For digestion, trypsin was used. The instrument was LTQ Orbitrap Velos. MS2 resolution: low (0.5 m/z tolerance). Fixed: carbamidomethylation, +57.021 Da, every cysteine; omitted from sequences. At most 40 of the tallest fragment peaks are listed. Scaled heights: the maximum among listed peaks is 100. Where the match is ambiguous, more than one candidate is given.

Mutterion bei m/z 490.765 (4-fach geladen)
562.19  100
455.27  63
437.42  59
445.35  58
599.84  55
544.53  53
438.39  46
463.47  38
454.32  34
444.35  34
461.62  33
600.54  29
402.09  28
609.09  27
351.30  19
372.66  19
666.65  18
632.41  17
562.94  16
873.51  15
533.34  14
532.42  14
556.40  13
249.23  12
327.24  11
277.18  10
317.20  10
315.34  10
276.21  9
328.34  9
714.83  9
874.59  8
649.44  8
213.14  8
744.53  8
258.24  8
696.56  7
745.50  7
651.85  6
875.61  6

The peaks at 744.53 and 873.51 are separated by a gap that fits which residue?
Between the peaks lies a gap of 128.98, matching glutamate (E), for which the residue mass is 129.04.

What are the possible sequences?
YLRVPDEVIDKVQEEK (99%)

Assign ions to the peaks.
249.23  a2
258.24  y2-H2O
276.21  y2
277.18  b2
315.34  b5(2+)
372.66  b6(2+)
437.42  b7(2+)
532.42  b4
533.34  y4
544.53  y9(2+)
562.19  y14(3+)
599.84  y15(3+) or y10-H2O(2+)
609.09  y10(2+)
632.41  y5
666.65  y11(2+)
714.83  y12(2+) or b12(2+)
744.53  b6
873.51  b7
874.59  b7 isotope

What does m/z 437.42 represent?
The ion b7(2+) accounts for m/z 437.42: the first 7 residues (YLRVPDE), charge 2+.

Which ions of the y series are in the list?
y2, y4, y5, y9, y10, y11 and y14.